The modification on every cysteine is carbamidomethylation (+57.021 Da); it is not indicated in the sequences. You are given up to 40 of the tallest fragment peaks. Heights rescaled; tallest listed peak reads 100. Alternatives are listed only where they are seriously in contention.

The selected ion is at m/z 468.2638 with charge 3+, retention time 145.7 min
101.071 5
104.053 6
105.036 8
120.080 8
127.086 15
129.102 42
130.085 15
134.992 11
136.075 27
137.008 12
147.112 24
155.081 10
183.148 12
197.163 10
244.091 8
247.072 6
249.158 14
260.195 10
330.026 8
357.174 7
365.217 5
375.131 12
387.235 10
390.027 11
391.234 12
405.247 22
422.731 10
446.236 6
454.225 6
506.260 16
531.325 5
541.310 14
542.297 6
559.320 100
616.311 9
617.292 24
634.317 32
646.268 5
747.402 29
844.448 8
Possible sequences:
#1 KYLPGPLQDMLK | high, 99%
Modified residues: none
Formula: C65H107N15O17S
Calculated mass: 1401.7690 Da
Mass error: +0.4 ppm
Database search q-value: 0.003
Protein match: Complexin-1 (CPLX1, H9FP10)
Position in protein: 122-133
Species: Macaca mulatta
Measured neutral mass: 1401.770 Da
Specificity: one end was not made by the enzyme
Interpreted peaks:
mz,ion
147.112,y1+
260.195,y2+
391.234,y3+
506.260,y4+
634.317,y5+
747.402,y6+
844.448,y7+
422.731,y7++
405.247,b3+
559.320,b5+
129.102,y1-H2O+
130.085,y1-NH3+
616.311,y5-H2O+
617.292,y5-NH3+
387.235,b3-H2O+
541.310,b5-H2O+
542.297,b5-NH3+
531.325,a5+
127.086,int. PG-CO
155.081,int. PG
244.091,int. QD
247.072,int. DM
357.174,int. LQD
365.217,int. LPGP
375.131,int. QDM
454.225,int. PLQD
101.071,immonium Q
104.053,immonium M
136.075,immonium Y

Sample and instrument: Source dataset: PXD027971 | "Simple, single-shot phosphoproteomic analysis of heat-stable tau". Organisms in this study: Macaca mulatta and Rattus norvegicus. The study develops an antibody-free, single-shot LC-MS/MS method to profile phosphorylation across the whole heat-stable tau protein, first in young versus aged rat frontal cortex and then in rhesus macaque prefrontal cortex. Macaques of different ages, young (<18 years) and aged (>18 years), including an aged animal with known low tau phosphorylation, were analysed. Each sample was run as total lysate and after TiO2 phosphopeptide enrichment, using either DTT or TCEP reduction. Sample conditions: material: dorsolateral prefrontal cortex; time: 19.5 years of age; age group: aged, low tau phosphorylation; extract: heat-stable fraction, total lysate (unenriched). Protease used: trypsin. Instrument = Q Exactive.